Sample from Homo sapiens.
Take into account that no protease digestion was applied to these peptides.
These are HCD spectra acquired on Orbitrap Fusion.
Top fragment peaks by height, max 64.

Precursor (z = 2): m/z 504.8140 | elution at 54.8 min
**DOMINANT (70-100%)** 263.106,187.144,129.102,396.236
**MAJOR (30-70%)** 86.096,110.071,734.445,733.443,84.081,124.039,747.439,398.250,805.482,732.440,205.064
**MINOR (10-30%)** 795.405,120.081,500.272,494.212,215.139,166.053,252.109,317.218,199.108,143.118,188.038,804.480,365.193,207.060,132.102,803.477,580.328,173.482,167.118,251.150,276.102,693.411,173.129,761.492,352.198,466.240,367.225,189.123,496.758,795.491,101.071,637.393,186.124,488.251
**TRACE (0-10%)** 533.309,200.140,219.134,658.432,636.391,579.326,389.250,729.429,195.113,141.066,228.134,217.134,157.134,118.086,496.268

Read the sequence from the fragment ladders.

The neutral mass calculated from the precursor m/z 504.8140 and charge 2+ is 1007.613 Da.

The y ions, taken from the C-terminus, build up from water plus a proton (19.018):
y1 132.102: +113.084 = L/I
y2 189.123: +57.021 = G
y3 317.218: +128.095 = K
Going from the last y ion to the whole peptide (MH+): 691.40 = residues not identified by this step

b ions: N-terminus first, starting mass one proton (1.007):
b2 215.139: +214.132 = a gap that could be L/I + T
b3 352.198: +137.059 = H
b4 466.240: +114.042 = N
b5 579.326: +113.086 = L/I

The complement of y 317.218 lies 113.08 from b 579.326: L/I

That gives <gap 214.132>HNLLKGL; these steps do not settle the rest. I and L are not distinguished.

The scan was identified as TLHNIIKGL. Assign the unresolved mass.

214.132 = TL (calculated 214.132)
The whole peptide comes to 1007.613 Da, against 1007.613 measured.

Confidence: confident, 99%
Peak labels: immonium K-NH3 84.08, immonium L/I 86.10, immonium H 110.07, y1 132.10, a2 187.14, y2 189.12, b2 215.14, y3 317.22, b3 352.20, internal LHN 365.19, b4 466.24, b5 579.33, b7-NH3 803.48